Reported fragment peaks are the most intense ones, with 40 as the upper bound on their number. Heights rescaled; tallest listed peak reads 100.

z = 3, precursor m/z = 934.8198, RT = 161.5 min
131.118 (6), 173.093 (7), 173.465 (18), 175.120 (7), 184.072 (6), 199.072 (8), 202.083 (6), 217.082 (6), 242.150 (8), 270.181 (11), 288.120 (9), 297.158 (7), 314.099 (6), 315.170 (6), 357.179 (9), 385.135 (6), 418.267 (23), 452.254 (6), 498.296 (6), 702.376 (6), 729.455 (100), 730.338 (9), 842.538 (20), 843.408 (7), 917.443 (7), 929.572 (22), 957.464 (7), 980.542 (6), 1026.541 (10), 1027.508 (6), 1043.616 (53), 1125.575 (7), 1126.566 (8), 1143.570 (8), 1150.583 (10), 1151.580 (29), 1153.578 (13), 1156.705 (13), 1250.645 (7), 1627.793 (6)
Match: VGLLDC[Carboxymethyl]ALNSVTADSEINSLPTISALK
Certainty: 0.90
PTMs: carboxymethylation on C6
Elemental formula: C120H204N30O44S
Calculated monoisotopic mass: 2801.4368 Da
Error: +0.3 ppm
Intensity explained: 68%
Bonds covered: 11 of 26
Labelled peaks: int(TA) 173.093; int(NS-H2O) 184.072; int(SE-H2O) 199.072; int(NS) 202.083; int(SE) 217.082; b3 270.181; int(TAD) 288.120; int(LNS-H2O) 297.158; int(LNS) 315.170; int(EIN) 357.179; y4 418.267; b5 498.296; y7 729.455; b7 730.338; y8 842.538; y9 929.572; b9 957.464; y10 1043.616; b11-H2O 1125.575; b11-NH3 1126.566; b11 1143.570; y11 1156.705

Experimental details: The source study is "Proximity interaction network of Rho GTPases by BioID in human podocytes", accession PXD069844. Sample source (organism): Homo sapiens. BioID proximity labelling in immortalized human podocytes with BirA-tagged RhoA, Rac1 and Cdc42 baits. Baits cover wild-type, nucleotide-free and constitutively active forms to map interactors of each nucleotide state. Doxycycline-induced BirA-Rho GTPase, 50 uM biotin 16 h, RIPA lysis, streptavidin pulldown, gel stacking band, trypsin digestion, nanoLC 3 h gradient, Orbitrap Fusion HCD, Mascot search. Recorded for this sample: material: immortalized podocytes, streptavidin pulldown. The peptides come from proteins digested with trypsin. The peptides were measured on Orbitrap Fusion.